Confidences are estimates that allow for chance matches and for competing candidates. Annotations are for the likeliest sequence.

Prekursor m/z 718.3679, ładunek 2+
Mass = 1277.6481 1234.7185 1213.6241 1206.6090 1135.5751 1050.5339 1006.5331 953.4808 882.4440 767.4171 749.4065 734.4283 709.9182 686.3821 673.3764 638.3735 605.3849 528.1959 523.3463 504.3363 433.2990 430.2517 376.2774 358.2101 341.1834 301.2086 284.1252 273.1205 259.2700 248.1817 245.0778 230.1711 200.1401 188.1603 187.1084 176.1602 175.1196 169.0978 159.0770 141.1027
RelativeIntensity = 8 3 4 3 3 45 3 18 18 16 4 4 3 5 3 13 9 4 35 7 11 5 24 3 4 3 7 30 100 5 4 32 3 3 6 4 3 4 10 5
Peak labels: 376.2774 (y(1) +K(+229.16)), 523.3463 (y(2) +F), 638.3735 (y(3) +D), 767.4171 (y(4) +E), 882.4440 (y(5) +D), 953.4808 (y(6) +A), 1050.5339 (y(7) +P), 159.0770 (b(2) +TG), 273.1205 (b(3) +N), 749.4065 (y(4)-H2O), 141.1027 (internal PA-CO), 169.0978 (internal PA), 245.0778 (internal DE), 284.1252 (internal PAD), 528.1959 (internal PADED), 230.1711 (tag ion)
Candidate: TGNLPADEDFK(+229.16)
Estimated confidence: 0.99
Theoretical neutral mass: 1434.7194 Da
Precursor mass error: +1.3 ppm
Intensity explained: 56%
Backbone bonds with an ion: 9 of 10
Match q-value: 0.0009
Protein's organism: Bacillus subtilis
Measured neutral mass: 1434.721 Da

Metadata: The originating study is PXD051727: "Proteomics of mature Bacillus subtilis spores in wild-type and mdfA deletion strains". The specimen is from Bacillus subtilis PY79. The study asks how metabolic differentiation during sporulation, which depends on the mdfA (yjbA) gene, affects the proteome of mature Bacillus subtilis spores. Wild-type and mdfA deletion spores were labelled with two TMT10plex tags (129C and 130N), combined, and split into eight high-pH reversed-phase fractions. Sample conditions: strain: PY79; material: mature spores; extract: high pH reversed-phase peptide fraction; fraction: 1. For digestion, trypsin was used. Measured on Orbitrap Fusion.